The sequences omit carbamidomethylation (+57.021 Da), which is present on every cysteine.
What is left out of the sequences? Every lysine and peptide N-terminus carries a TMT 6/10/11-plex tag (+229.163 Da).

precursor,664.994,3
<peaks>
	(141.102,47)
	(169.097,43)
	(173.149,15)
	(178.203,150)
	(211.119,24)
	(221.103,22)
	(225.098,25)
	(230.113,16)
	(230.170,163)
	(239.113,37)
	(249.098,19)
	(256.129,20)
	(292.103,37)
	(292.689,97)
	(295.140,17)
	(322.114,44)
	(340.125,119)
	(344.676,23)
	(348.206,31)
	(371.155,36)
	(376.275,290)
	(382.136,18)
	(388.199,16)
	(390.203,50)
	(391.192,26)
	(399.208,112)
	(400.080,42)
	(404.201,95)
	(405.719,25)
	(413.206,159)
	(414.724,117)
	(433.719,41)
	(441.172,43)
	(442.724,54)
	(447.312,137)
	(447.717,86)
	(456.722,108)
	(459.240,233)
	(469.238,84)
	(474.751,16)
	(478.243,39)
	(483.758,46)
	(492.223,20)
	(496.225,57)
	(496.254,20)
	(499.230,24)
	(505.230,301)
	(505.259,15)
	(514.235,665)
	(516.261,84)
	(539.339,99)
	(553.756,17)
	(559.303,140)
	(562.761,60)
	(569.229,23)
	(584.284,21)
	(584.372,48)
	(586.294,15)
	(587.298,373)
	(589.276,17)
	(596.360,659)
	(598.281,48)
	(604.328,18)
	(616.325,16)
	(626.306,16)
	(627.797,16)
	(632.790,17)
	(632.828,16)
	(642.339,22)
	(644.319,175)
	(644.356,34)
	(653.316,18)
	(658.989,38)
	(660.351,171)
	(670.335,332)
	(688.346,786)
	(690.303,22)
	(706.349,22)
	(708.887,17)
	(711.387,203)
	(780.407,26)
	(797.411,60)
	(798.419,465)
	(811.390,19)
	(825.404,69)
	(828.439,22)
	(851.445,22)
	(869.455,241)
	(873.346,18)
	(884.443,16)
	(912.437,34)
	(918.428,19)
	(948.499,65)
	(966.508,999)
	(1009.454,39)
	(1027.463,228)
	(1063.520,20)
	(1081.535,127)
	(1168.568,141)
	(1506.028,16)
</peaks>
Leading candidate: GGDGATHSDPASDGYK (99%)
PTMs: only the fixed ones; Share of listed intensity explained: 82%; Bonds covered: 13 of 15; Protein's organism: Mus musculus; Measured neutral mass: 1991.960 Da; Residues whose order the peaks leave open: G1-D3
Identified fragments: 966.508 = y7, 688.346 = b6, 514.235 = b9^2, 596.360 = y3, 798.419 = y5, 587.298 = b5, 670.335 = b6-18, 505.230 = b9-18^2, 376.275 = y1, 869.455 = y6, 459.240 = b3, 1027.463 = b9, 711.387 = y4, 660.351 = a6, 230.170 = intact tag, 413.206 = b7^2, 1168.568 = y9, 559.303 = a5, 1081.535 = y8, 340.125 = int HSD, 456.722 = b8^2, 539.339 = y2, 404.201 = b7-18^2, 447.717 = b8-18^2, 516.261 = b4, 825.404 = b7, 948.499 = y7-18, 562.761 = b10^2, 797.411 = a7, 598.281 = b11^2, 141.102 = int PA-28, 483.758 = y7^2, 322.114 = int HSD-18, 441.172 = int THSD, 169.097 = int PA, 1009.454 = b9-18, 658.989 = precursor-18^3, 239.113 = int TH, 371.155 = int SDPA, 912.437 = b8, 780.407 = y5-18, 225.098 = int HS, 211.119 = int TH-28, 221.103 = int TH-18, 690.303 = b13-18^2, 851.445 = y6-18, 1063.520 = y8-18, 256.129 = int PAS, 653.316 = y10^2, 589.276 = b11-18^2, 553.756 = b10-18^2, 632.790 = b12-18^2, 884.443 = a8, 474.751 = y7-18^2, 230.113 = int GAT

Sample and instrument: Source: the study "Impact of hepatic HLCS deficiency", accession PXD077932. Species of origin: Mus musculus. Sample conditions: run type: fraction series; material: liver; genotype: Hlcs floxed; time: 24 h fasted; tmt mix: eGFP-injected control and iCre-injected Hlcs liver knockout; fraction: 12. Proteins were cut into peptides with trypsin. The instrument was Orbitrap Fusion Lumos, and the fragmentation method was HCD.